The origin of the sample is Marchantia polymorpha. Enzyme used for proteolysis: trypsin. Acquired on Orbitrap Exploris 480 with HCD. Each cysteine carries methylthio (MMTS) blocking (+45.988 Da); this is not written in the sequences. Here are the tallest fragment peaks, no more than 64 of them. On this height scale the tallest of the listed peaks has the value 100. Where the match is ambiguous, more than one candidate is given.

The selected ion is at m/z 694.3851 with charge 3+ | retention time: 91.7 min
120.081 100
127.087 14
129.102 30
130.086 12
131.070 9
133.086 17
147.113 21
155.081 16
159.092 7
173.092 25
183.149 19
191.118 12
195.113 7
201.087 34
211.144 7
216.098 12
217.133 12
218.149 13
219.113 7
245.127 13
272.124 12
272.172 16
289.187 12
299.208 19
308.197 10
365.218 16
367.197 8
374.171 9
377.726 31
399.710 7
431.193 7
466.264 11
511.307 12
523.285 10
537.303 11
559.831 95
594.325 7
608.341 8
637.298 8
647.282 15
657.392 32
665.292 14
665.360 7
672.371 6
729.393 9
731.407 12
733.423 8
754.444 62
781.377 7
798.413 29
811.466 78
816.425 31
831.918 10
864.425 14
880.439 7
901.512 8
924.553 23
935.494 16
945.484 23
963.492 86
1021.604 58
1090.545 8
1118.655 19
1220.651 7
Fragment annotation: 147.11 y1 +K | 218.15 y2 +A | 289.19 y3 +A | 657.39 y7 | 754.44 y8 +P | 377.73 y8²⁺ | 811.47 y9 +G | 924.55 y10 +L | 1021.60 y11 +P | 511.31 y11²⁺ | 1118.66 y12 +P | 559.83 y12²⁺ | 299.21 b3 +KAV | 672.37 b6 +PFE | 729.39 b7 +G | 816.43 b8 +S | 963.49 b9 +F | 129.10 y1-H2O | 130.09 y1-NH3 | 798.41 b8-H2O | 399.71 b8-H2O²⁺ | 945.48 b9-H2O | 935.49 a9 | 127.09 internal-GP-CO | 155.08 internal-GP | 173.09 internal-TA | 183.15 internal-PL-CO | 195.11 internal-PP | 211.14 internal-PL | 217.13 internal-PF-CO | 245.13 internal-PF | 308.20 internal-PPL | 365.22 internal-PPLG | 367.20 internal-PPTA | 374.17 internal-PFE | 431.19 internal-PFEG | 466.26 internal-PPTAV | 537.30 internal-PPTAVA | 665.29 internal-PFEGSF | 120.08 immonium F
Candidates, best first:
1. KAVPFEGSFPPLGPPTAVAAK	0.99
Calculated mass: 2080.1357 Da | Matched intensity: 80% | Bonds covered: 13 of 20 | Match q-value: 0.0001 | Taxon: Marchantia polymorpha | Neutral mass: 2080.133 Da | Residues the ladder does not order: K1-V3, P4-E6, P15-V18